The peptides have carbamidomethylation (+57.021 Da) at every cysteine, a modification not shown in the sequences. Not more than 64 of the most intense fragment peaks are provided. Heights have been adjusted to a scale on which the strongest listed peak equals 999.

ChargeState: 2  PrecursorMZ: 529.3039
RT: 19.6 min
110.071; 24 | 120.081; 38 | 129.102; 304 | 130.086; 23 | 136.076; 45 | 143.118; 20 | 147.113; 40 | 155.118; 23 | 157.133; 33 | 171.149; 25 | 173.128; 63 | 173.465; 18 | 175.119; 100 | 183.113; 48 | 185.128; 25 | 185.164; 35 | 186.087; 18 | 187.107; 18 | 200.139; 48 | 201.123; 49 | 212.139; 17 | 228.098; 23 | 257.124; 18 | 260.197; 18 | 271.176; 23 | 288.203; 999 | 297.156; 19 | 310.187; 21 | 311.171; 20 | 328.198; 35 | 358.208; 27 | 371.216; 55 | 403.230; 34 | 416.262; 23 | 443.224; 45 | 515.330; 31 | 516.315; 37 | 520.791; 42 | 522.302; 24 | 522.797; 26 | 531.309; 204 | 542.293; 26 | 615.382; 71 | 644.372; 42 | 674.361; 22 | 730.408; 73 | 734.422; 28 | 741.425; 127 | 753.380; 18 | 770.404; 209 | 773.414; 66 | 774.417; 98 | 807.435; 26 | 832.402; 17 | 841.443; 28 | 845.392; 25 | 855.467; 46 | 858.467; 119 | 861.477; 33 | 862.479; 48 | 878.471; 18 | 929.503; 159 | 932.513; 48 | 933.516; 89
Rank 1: KAQDVLDIR
Probability correct: 0.99
Runners-up: nothing close
PTMs: none | Monoisotopic mass: 1056.5928 Da | Error: +0.5 ppm | Bonds covered: 8 of 8 | Observed mass: 1056.593 Da
Annotation: 288.203 = y2, 770.404 = b7, 929.503 = y8, 858.467 = y7, 175.119 = y1, 730.408 = y6, 615.382 = y5, 200.139 = b2, 183.113 = b2-NH3, 443.224 = b4, 520.791 = precursor-NH3^2, 516.315 = y4, 328.198 = b3, 403.230 = y3, 841.443 = y7-NH3, 542.293 = b5, 271.176 = y2-NH3, 310.187 = b3-H2O, 311.171 = b3-NH3, 753.380 = b7-NH3

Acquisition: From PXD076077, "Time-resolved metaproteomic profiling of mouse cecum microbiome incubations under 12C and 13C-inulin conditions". The protease here was trypsin. Which instrument and fragmentation? Orbitrap Fusion and HCD.